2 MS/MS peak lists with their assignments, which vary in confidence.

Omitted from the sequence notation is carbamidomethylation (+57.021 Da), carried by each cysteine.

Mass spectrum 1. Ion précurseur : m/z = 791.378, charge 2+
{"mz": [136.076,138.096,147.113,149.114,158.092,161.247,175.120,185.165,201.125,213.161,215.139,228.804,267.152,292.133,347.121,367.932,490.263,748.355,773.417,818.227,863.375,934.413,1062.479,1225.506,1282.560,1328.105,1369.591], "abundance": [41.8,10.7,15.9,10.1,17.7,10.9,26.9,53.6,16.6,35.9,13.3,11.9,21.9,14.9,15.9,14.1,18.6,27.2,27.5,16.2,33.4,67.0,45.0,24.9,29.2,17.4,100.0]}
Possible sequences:
#1 LVSGYQADEESLDR	0.75
Precursor neutral mass: 1580.741 Da
Labelled peaks: 136.076 -> Y immonium; 158.092 -> y1-NH3; 175.120 -> y1; 185.165 -> a2; 201.125 -> internal SL; 213.161 -> b2; 292.133 -> internal YQ; 490.263 -> y4; 748.355 -> y6; 863.375 -> y7; 934.413 -> y8; 1062.479 -> y9; 1282.560 -> y11; 1369.591 -> y12

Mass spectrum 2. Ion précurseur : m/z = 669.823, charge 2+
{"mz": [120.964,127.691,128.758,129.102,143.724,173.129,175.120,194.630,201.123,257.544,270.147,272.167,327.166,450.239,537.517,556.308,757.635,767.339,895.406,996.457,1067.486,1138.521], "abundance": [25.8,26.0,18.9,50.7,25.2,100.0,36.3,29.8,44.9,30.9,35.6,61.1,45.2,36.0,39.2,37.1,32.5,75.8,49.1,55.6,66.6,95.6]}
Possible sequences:
#1 TVAATQMN[Deamidated]ATSSR	0.80
Precursor neutral mass: 1337.631 Da
Labelled peaks: 173.129 -> a2; 175.120 -> y1; 201.123 -> b2; 272.167 -> b3; 450.239 -> y4; 767.339 -> y7; 895.406 -> y8; 996.457 -> y9; 1067.486 -> y10; 1138.521 -> y11

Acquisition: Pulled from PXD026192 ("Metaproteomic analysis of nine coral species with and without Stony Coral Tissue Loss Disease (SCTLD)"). Sample conditions: organism: Diploria labyrinthiformis; material: coral nubbin (tissue with skeleton). The digestion used trypsin. Instrument of acquisition: Orbitrap Fusion Lumos.